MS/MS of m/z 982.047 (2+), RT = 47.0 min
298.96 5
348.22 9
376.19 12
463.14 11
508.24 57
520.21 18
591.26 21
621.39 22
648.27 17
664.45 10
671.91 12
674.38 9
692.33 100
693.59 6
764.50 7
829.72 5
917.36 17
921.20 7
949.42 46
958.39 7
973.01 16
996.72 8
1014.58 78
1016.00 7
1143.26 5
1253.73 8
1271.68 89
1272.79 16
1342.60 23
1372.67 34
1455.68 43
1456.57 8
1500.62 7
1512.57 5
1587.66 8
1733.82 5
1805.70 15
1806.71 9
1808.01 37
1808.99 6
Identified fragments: 348.22 (a1), 376.19 (b1), 463.14 (b2), 508.24 (y2), 520.21 (b3), 591.26 (b4), 621.39 (y3), 664.45 (a5), 674.38 (y4-H2O or b5-H2O), 692.33 (b5 or y4), 917.36 (y6), 949.42 (b7), 973.01 (precursor-H2O++), 1014.58 (y7), 1271.68 (y9), 1272.79 (y9 iso1), 1342.60 (b11), 1372.67 (y10), 1455.68 (b12), 1456.57 (b12 iso1), 1500.62 (y12), 1512.57 (b13), 1587.66 (y13)
Match: (tmtpro)-ASGATPC(cam)PPQAIGK(tmtpro), probability 0.99
Mods: a TMTpro tag on the N-terminus, carbamidomethylation on C7 and a TMTpro tag on K14 | Theoretical neutral mass: 1962.0854 Da | Intensity explained: 80% | Cleavages seen: 10 of 13 | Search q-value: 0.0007 | Observed mass: 1962.079 Da | Order not fixed by the main ion series: P6-C7, P9-A11

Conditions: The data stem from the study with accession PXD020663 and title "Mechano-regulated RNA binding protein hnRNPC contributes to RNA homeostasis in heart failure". Taxon: Homo sapiens. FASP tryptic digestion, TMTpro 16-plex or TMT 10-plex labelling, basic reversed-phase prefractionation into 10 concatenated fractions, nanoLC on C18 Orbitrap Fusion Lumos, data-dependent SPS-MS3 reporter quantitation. Proteolysis was carried out with trypsin. These are CID spectra acquired on Orbitrap Fusion Lumos. Low-resolution MS/MS; allow 0.5 m/z on fragment masses.